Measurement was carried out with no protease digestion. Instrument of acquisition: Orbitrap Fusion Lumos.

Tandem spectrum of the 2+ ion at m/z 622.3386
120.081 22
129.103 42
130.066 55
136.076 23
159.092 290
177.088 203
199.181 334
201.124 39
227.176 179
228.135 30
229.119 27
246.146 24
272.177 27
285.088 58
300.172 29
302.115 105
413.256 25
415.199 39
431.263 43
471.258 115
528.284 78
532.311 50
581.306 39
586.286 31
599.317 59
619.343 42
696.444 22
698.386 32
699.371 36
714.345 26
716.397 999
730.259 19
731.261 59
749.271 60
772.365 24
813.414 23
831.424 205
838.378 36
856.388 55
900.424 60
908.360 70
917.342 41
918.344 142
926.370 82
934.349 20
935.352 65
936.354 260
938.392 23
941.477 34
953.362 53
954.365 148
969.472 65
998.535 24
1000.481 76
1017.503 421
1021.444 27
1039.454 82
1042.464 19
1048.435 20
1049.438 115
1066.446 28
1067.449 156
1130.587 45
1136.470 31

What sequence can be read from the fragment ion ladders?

With a charge of 2+, the precursor at m/z 622.3386 amounts to 1242.663 Da as a neutral molecule.

y series, read from the C-terminus, beginning at water plus a proton (19.018):
y2 246.146: +227.128 = a gap that could be A + R, or L/I + N, or Q + V
y4 431.263: +185.117 = a gap that could be G + K
y5 532.311: +101.048 = T
y6 619.343: +87.032 = S
y7 716.397: +97.054 = P
y8 831.424: +115.027 = D
y9 1017.503: +186.079 = W
y10 1130.587: +113.084 = L/I
Subtracting the last y ion from MH+: 113.08 = L/I

b-ion ladder, read starting at the N-terminus, from a single proton (1.007):
b2 227.176: +226.169 = maybe L/I + L/I
b3 413.256: +186.080 = W
b4 528.284: +115.028 = D
b 813.414: +285.130 = a gap that could be E + R, or V + W
b 998.535: +185.121 = a gap that could be G + K
From the final b ion to the whole peptide (MH+ minus water): 227.12 = a gap that could be A + R, or L/I + N, or Q + V

Sequence with mass gaps: LLWDPST<gap 185.121><gap 227.128>. Leu and Ile weigh the same, so both are written L.

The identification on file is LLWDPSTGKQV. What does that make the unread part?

The gap of 185.121 is GK, calculated 185.116.
The gap of 227.128 is QV, calculated 227.127.
Calculated mass 1242.661 Da; observed 1242.663 Da.

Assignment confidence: 99%
Interpreted peaks: y2 at 246.146, y4 at 431.263, y5 at 532.311, y6 at 619.343, y7 at 716.397, y8 at 831.424, y9 at 1017.503, y10 at 1130.587, b2 at 227.176, b3 at 413.256, b4 at 528.284, b7 at 813.414, b9 at 998.535, y2-H2O at 228.135, y2-NH3 at 229.119, y7-H2O at 698.386, y7-NH3 at 699.371, y9-NH3 at 1000.481, a2 at 199.181, internal LW-CO at 272.177, internal LW at 300.172, internal WD at 302.115, internal LWD at 415.199, internal PSTGK at 471.258, internal PSTGKQ at 599.317, Imm-W at 159.092